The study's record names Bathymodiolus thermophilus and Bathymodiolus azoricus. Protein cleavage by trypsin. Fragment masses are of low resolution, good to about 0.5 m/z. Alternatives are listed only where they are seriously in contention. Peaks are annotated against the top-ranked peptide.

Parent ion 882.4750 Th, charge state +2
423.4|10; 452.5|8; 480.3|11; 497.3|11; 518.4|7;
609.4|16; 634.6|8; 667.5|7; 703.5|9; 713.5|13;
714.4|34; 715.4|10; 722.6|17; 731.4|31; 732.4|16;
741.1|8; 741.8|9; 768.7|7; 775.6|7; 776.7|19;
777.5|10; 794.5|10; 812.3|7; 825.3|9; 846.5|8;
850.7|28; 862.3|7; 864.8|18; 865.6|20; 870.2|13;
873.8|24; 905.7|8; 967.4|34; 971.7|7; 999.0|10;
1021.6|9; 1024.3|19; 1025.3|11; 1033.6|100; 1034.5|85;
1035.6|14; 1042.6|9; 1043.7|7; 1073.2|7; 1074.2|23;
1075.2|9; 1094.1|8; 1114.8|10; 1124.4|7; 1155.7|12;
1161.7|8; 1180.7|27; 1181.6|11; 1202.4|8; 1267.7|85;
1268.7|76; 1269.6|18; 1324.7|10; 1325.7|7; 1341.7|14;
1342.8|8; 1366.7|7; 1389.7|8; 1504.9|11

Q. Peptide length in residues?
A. 15 amino acid residues.

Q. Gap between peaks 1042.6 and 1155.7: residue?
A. The separation is 113.1, consistent with leucine or isoleucine (L/I) at residue mass 113.1.

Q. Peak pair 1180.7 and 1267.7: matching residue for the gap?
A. The gap is 87.0, which matches serine (S), residue mass 87.0.

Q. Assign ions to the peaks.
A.
423.4: y3
609.4: y4
722.6: y5
1033.6: y8
1180.7: y9
1267.7: y10
634.6: y10^2
1366.7: y11
741.1: y12^2
776.7: y13^2
497.3: b5
731.4: b7
1042.6: b10
1155.7: b11
1341.7: b12
1504.9: b13
480.3: b5-NH3
714.4: b7-NH3
1324.7: b12-NH3
873.8: parent-H2O^2
715.4: b7-NH3 M+1
732.4: b7 M+1
1043.7: b10 M+1
1181.6: y9 M+1
1268.7: y10 M+1
1325.7: b12-NH3 M+1
1342.8: b12 M+1

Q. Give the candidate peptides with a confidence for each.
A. {"VLANVSM(+15.99)PDVLWYLK": 0.99}

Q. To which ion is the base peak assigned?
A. The peak at m/z 1033.6 is the ion y8, which here means the last 8 residues (PDVLWYLK), charge 1+.

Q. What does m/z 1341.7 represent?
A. The peak at m/z 1341.7 is the ion b12, which here means the first 12 residues (VLANVSMPDVLW), charge 1+.